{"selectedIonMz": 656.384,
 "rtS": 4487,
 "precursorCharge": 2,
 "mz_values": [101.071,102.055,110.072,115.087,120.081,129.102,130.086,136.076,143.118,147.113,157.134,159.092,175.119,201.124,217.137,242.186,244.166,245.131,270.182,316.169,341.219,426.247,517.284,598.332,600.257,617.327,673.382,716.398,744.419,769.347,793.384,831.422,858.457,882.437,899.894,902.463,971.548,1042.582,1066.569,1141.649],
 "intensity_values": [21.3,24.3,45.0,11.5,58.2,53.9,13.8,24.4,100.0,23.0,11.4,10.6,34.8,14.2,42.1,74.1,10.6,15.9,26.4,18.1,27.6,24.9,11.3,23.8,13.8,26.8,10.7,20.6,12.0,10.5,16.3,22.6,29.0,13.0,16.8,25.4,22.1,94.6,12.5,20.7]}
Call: (cam)-IVALNAHTFLR 0.70; or anything else 0.30
Ions assigned: 143.118 (a(1)), 1042.582 (y(9)), 242.186 (a(2)), 120.081 (immonium F), 110.072 (immonium H), 175.119 (y(1)), 858.457 (y(7)), 341.219 (b(3)), 270.182 (b(2)), 971.548 (y(8)), 1141.649 (y(10)), 744.419 (y(6)), 673.382 (y(5))

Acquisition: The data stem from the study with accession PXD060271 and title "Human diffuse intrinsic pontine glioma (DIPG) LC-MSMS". This sample is of Homo sapiens origin. The proteins were cleaved with trypsin. Instrument and fragmentation method: Q Exactive HF, HCD.